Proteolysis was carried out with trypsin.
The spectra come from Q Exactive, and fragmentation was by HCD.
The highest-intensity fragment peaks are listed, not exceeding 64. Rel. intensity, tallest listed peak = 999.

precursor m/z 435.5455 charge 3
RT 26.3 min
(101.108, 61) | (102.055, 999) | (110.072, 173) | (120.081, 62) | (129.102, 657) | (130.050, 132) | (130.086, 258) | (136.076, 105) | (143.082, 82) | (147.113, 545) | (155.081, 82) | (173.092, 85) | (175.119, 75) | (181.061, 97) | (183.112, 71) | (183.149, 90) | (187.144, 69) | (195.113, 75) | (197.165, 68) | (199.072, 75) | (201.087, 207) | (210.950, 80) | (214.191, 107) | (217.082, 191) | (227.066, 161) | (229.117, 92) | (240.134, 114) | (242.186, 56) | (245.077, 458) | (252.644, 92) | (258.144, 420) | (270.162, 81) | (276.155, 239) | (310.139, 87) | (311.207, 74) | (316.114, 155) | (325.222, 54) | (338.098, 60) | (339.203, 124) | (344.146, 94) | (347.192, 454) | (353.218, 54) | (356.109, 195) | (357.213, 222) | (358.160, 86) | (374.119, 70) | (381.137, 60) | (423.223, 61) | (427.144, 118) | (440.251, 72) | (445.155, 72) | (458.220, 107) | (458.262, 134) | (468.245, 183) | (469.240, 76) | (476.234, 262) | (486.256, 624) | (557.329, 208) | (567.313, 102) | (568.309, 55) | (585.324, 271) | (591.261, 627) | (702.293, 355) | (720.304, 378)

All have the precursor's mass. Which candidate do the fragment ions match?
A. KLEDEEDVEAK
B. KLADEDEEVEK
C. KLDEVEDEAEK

Answer: C
Matching the b and y ions to the spectrum gives 4 for A, 3 for B and 10 for C.

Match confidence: secure
Explained peaks: 102.055 Imm-E | 129.102 y1-H2O | 591.261 y5 | 486.256 b4 | 147.113 y1 | 245.077 int DE | 347.192 y3 | 258.144 y2-H2O | 720.304 y6 | 702.293 y6-H2O | 585.324 b5 | 476.234 y4 | 130.086 y1-NH3 | 276.155 y2 | 357.213 b3 | 557.329 a5 | 201.087 int EA | 356.109 int EDE-H2O | 217.082 int DE-CO | 468.245 b4-H2O | 227.066 int DE-H2O | 316.114 int DEA | 458.262 a4 | 339.203 b3-H2O | 458.220 y4-H2O | 214.191 a2 | 567.313 b5-H2O | 344.146 int DEV | 229.117 int LD | 358.160 int LDE | 173.092 int EA-CO | 445.155 int EDEA | 374.119 int EDE | 101.108 a1 | 242.186 b2